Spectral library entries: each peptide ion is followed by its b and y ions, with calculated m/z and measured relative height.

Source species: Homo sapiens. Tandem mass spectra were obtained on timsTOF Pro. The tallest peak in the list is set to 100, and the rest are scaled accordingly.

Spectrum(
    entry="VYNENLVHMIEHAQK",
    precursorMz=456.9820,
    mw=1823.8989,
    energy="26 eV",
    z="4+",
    mz_array=[483.2674, 497.2504, 546.7845, 612.3100, 660.3481, 724.8694, 725.3940, 856.4346],
    intensity_array=[22, 26, 100, 23, 5, 30, 31, 51],
    ion=["y4+", "y8++", "y9++", "y5+", "y11++", "y12++", "y6+", "y7+"]
)

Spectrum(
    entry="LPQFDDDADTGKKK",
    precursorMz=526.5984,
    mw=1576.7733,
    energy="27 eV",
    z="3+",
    mz_array=[281.1896, 403.3027, 431.7351, 460.3242, 489.2485, 546.7620, 561.3719, 620.2962, 676.3988, 684.3255, 716.3250, 732.8519, 747.4359, 831.3519, 1239.5852],
    intensity_array=[63, 92, 100, 91, 56, 69, 7, 49, 53, 45, 59, 85, 36, 61, 56],
    ion=["y5++", "y3+", "y8++", "y4+", "y9++", "y10++", "y5+", "y11++", "y6+", "y12++", "b6+", "y13++", "y7+", "b7+", "y11+"]
)

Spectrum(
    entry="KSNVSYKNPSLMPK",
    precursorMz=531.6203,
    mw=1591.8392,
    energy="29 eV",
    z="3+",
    mz_array=[244.1656, 330.1772, 336.6911, 375.2061, 461.2431, 488.2901, 516.2776, 539.2917, 553.2855, 575.3221, 632.3419, 672.3749, 675.3477, 679.3409, 689.3634, 723.8741, 732.8794, 786.4178, 807.4359, 914.5128, 921.4789, 1164.6082],
    intensity_array=[80, 79, 62, 75, 37, 62, 48, 57, 14, 33, 47, 100, 52, 37, 27, 69, 39, 50, 54, 59, 34, 34],
    ion=["y2+", "b3+", "y6++", "y3+", "b8++", "y4+", "b5+", "y9++", "b10++", "y5+", "y11++", "y6+", "b12++", "b6+", "y12++", "b13++", "y13++", "y7+", "b7+", "y8+", "b8+", "y10+"]
)

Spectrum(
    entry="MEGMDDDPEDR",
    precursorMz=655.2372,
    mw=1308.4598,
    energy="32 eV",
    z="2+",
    mz_array=[261.0904, 290.1459, 318.1118, 419.1885, 449.1523, 516.2413, 564.1793, 631.2682, 679.2062, 746.2952, 794.2332, 861.3221, 992.3625, 1049.3840, 1178.4266],
    intensity_array=[24, 31, 67, 10, 29, 100, 13, 44, 30, 27, 7, 42, 7, 29, 21],
    ion=["b2+", "y2+", "b3+", "y3+", "b4+", "y4+", "b5+", "y5+", "b6+", "y6+", "b7+", "y7+", "y8+", "y9+", "y10+"]
)

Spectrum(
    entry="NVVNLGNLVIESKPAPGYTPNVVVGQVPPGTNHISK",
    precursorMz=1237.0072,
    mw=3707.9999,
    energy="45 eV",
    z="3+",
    mz_array=[313.1870, 484.2878, 540.3140, 598.3307, 824.4625, 950.5054, 1049.5739, 1139.1155, 1165.6576, 1177.6324, 1380.7845, 1613.3669],
    intensity_array=[100, 79, 97, 45, 60, 60, 87, 74, 57, 31, 40, 10],
    ion=["b3+", "y4+", "b5+", "y5+", "b8+", "y9+", "y10+", "b22++", "b11+", "y11+", "b13+", "b32++"]
)

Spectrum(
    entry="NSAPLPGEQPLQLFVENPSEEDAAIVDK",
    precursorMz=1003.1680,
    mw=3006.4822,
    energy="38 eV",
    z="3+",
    mz_array=[262.1397, 361.2082, 370.1721, 474.2922, 483.2562, 545.3293, 580.3090, 587.2853, 616.3665, 644.3068, 708.8281, 731.3934, 758.3623, 766.3730, 860.4360, 894.4316, 1057.5363, 1173.5634],
    intensity_array=[36, 63, 100, 26, 80, 37, 34, 60, 62, 59, 72, 35, 70, 45, 9, 61, 72, 6],
    ion=["y2+", "y3+", "b4+", "y4+", "b5+", "y5+", "b6+", "y11++", "y6+", "y12++", "y13++", "y7+", "y14++", "b8+", "y8+", "b9+", "y19++", "y11+"]
)